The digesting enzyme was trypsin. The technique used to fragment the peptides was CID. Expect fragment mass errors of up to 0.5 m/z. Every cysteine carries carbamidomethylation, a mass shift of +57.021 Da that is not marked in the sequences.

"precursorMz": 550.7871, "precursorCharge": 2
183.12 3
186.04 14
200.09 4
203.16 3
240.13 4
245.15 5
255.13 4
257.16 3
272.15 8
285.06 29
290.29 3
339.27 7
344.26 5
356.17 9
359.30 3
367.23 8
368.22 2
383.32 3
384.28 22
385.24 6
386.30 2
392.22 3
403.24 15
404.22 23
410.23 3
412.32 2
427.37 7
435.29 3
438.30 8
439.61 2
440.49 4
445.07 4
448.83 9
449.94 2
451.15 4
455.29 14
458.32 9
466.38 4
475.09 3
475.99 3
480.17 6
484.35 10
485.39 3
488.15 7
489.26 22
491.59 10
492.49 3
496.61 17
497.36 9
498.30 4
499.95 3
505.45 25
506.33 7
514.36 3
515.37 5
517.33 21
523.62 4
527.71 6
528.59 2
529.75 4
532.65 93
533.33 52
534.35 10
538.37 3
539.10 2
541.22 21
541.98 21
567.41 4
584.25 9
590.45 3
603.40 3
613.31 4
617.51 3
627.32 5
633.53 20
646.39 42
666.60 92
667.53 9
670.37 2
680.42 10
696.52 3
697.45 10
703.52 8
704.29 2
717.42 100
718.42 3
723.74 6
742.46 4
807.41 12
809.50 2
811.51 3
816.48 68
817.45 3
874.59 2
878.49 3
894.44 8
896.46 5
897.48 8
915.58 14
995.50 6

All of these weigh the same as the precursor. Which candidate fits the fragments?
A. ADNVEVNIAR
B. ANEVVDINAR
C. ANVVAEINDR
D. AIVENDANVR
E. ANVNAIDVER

Choice C (ANVVAEINDR).

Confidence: 99%
Labelled peaks: [(290.29, "y2"), (404.22, "y3"), (517.33, "y4"), (646.39, "y5"), (717.42, "y6"), (816.48, "y7"), (915.58, "y8"), (458.32, "y8++"), (186.04, "b2"), (285.06, "b3"), (384.28, "b4"), (455.29, "b5"), (584.25, "b6"), (697.45, "b7"), (811.51, "b8"), (272.15, "y2-H2O"), (367.23, "b4-NH3"), (438.30, "b5-NH3"), (567.41, "b6-NH3"), (680.42, "b7-NH3"), (257.16, "a3"), (427.37, "a5"), (368.22, "b4-NH3 13C"), (385.24, "b4 13C"), (718.42, "y6 13C"), (817.45, "y7 13C")]